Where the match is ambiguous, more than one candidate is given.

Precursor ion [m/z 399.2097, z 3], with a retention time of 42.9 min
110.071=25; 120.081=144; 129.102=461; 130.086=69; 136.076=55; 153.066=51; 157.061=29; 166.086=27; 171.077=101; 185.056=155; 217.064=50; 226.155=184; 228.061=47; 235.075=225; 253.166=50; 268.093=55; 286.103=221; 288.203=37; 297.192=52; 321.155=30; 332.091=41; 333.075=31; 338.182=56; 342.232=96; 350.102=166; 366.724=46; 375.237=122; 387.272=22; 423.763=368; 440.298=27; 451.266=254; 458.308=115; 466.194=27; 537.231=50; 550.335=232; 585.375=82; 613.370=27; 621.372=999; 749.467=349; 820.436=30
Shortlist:
1. M(ox)SDPKAVLRY, probability 0.99
Modified residues: oxidation on M1
Molecular formula: C52H86N14O16S
Precursor mass error: +0.5 ppm
Explained intensity: 69%
Backbone bonds with an ion: 7 of 9
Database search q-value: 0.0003
Organism: Homo sapiens
Peak assignments: 338.182 y2, 451.266 y3, 550.335 y4, 621.372 y5, 749.467 y6, 375.237 y6++, 423.763 y7++, 235.075 b2, 350.102 b3, 321.155 y2-NH3, 366.724 y6-NH3++, 171.077 b2-CH4SO, 217.064 b2-H2O, 286.103 b3-CH4SO, 332.091 b3-H2O, 226.155 PK internal, 297.192 PKA internal, 440.298 AVLR internal, 136.076 imm Y

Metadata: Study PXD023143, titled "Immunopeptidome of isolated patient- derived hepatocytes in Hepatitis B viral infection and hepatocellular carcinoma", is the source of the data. The sample analysed here came from Homo sapiens. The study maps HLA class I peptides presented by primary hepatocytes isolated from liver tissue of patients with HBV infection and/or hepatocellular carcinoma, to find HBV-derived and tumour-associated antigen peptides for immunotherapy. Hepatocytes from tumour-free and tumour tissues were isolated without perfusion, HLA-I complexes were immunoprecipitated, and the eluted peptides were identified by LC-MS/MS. Sample conditions: extract: HLA-I bound peptides (immunoprecipitation). Proteolytic digestion was not part of the sample preparation. Spectra were acquired by HCD fragmentation; the instrument was Orbitrap Fusion Lumos.